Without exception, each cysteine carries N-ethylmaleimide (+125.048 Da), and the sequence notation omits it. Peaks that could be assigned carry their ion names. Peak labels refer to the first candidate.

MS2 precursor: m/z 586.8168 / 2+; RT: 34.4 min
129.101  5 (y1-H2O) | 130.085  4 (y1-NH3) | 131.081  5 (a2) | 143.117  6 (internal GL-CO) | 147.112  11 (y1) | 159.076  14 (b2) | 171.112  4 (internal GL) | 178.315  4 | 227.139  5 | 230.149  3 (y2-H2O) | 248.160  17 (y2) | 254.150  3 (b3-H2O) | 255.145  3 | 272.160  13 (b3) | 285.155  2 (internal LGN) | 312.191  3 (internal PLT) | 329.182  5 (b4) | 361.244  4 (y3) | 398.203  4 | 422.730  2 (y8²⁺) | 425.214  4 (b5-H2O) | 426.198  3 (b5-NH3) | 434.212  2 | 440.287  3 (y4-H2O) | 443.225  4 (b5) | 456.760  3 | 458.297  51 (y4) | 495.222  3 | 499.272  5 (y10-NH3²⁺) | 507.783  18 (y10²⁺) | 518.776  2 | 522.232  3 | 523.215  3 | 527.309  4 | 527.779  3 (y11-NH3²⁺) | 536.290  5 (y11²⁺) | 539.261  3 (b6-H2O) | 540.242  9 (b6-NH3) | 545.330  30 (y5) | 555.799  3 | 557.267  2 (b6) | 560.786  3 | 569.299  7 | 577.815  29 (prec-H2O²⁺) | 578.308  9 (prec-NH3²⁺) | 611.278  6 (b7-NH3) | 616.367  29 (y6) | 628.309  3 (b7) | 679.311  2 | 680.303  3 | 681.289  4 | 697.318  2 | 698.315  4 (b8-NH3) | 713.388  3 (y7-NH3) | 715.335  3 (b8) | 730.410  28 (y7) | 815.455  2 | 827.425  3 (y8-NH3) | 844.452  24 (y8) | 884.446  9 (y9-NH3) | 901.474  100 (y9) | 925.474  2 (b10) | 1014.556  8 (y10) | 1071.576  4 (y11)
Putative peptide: TGLGNNASPLTK
Match confidence: very high
Modified residues: none | Molecular formula: C49H85N15O18 | Precursor error: -0.6 ppm | Explained intensity: 89% | Bond coverage: 11 of 11 | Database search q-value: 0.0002 | Residues whose order the peaks leave open: none

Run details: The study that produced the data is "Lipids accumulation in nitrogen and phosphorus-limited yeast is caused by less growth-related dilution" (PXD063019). Species listed for the study: Yarrowia lipolytica and Rhodotorula toruloides. Recorded for this sample: strain: IFO0880; material: cells; method: label-free data-dependent acquisition, Orbitrap Fusion Lumos. The digestion used trypsin. Fragmentation method: HCD.